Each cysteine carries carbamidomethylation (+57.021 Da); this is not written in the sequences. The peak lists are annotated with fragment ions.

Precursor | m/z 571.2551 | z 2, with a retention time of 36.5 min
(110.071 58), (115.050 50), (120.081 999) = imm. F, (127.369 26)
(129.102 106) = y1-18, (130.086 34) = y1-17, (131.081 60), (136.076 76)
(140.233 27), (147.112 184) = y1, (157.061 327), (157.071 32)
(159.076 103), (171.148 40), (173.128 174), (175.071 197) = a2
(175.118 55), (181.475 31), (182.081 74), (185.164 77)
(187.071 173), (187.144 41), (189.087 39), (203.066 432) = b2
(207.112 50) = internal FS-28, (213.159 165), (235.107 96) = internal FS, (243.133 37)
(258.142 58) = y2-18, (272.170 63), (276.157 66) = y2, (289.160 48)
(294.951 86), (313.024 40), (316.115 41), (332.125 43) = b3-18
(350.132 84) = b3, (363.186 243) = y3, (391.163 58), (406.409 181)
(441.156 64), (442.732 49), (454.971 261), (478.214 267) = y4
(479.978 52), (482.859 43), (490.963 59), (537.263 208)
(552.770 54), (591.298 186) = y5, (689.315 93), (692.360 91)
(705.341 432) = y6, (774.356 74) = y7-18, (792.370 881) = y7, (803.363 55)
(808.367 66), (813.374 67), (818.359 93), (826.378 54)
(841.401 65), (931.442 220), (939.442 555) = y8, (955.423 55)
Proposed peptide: SDFSNLDSEK [firm]
Calculated mass: 1140.4935 Da; Explained intensity: 57%; Residues the ladder does not order: S1-D2

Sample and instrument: Biological source: Homo sapiens. Ion dissociation was performed by HCD.